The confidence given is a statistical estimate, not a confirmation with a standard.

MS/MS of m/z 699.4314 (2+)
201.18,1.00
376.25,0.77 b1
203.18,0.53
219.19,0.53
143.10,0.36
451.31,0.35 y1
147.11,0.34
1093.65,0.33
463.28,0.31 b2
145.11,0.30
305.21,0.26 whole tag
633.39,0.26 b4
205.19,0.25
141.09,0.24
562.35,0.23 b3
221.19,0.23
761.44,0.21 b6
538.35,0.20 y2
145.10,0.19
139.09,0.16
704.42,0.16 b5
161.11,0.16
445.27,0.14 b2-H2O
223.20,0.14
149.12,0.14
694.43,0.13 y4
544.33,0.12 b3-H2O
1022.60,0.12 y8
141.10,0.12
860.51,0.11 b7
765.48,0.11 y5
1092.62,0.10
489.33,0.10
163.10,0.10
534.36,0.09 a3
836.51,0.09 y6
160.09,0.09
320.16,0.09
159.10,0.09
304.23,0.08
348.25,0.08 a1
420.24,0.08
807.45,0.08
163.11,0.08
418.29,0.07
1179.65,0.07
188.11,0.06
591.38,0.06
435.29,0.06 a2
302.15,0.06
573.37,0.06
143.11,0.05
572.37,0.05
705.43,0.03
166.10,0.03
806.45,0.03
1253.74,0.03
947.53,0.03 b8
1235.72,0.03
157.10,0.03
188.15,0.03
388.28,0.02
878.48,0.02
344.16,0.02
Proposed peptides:
1) [+304.2054]-ASVAAGVSK[+304.2054]: confident
Elemental formula: C47[13C]14H108N16[15N]2O18 | Theoretical neutral mass: 1396.8499 Da | Intensity explained: 36% | Bonds covered: 8 of 8 | Organism: Microcystis aeruginosa | Peptide ends: one end was not made by the enzyme

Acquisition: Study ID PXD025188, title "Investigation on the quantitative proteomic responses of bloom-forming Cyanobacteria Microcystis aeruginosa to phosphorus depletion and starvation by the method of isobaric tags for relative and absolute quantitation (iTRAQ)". Organism: Microcystis aeruginosa. Enzyme used for proteolysis: trypsin. Fragment spectra were generated by HCD and measured on Q Exactive HF.